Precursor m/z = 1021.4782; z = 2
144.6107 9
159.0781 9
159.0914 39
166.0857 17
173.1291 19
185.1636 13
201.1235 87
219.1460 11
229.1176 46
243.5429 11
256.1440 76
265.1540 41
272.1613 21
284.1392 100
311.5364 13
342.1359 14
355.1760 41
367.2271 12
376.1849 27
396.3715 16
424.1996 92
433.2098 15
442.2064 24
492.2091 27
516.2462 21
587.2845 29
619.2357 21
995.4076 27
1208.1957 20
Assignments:
166.0857,y1+ +F
265.1540,y2+ +V
229.1176,b2+ +DL
376.1849,b3+ +F
433.2098,b4+ +G
516.2462,b5-H2O+
587.2845,b6-H2O+
201.1235,a2+
272.1613,ASL internal
355.1760,PWA internal
442.2064,PWAS internal
159.0914,immonium W
Potential peptides:
#1 DLFGTADGSSTGNPWASLVF: 0.90
PTMs: none
Chemical formula: C92H132N22O31
Error: -0.5 ppm
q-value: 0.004
Protein's organism: Madurella mycetomatis
Observed mass: 2040.942 Da
Stretches of unproven order: D1-L2, T5-L18

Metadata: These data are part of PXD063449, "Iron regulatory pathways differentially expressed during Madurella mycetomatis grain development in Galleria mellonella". Origin (species): Madurella mycetomatis. Sample details: strain: MM55; material: mycelia; treatment: iron limitation; time: 7 days; medium: iron-deplete yeast nitrogen base with glucose and glutamine, pH 6.5; extract: SDS lysate, FASP tryptic digest. Cleaved with trypsin. MS instrument: Q Exactive | fragmentation: HCD.